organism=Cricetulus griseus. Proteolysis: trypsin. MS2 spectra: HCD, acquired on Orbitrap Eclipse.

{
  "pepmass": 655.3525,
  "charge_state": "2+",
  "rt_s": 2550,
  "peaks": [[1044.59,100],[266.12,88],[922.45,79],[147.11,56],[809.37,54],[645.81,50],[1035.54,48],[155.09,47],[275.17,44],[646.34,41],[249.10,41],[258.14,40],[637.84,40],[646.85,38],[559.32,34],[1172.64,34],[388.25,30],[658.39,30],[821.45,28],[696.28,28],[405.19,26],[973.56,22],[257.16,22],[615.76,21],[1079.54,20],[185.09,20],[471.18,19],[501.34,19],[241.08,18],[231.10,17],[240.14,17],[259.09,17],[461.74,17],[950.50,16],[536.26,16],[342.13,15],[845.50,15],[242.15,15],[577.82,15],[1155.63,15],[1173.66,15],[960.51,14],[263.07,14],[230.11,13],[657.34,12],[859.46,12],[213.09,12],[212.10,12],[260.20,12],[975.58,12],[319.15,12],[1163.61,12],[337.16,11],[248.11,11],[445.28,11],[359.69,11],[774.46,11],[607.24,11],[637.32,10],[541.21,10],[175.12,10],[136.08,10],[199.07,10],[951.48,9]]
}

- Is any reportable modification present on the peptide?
  Yes, as follows: carbamidomethylation on C6.

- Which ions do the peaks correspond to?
  147.11 y1 | 275.17 y2 | 388.25 y3 | 501.34 y4 | 774.46 y6 | 845.50 y7 | 973.56 y8 | 1044.59 y9 | 1172.64 y10 | 266.12 b2 | 337.16 b3 | 536.26 b5 | 696.28 b6 | 809.37 b7 | 405.19 b7²⁺ | 922.45 b8 | 461.74 b8²⁺ | 1035.54 b9 | 1163.61 b10 | 257.16 y2-H2O | 258.14 y2-NH3 | 1155.63 y10-NH3 | 248.11 b2-H2O | 249.10 b2-NH3 | 319.15 b3-H2O | 646.85 parent-NH3²⁺ | 242.15 LQ internal

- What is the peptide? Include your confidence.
  HQAQAC[Carbamidomethyl]LLLQK (prob. 99%)

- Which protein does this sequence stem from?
  Myb-binding protein 1A isoform X3 (Mybbp1a, A0A9J7GDD4), residues 1028 to 1038; the same sequence is also encoded elsewhere (other genes: 1).

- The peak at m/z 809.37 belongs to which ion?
  Peak at m/z 809.37, assigned b7: the first 7 residues (HQAQACL), charge 1+.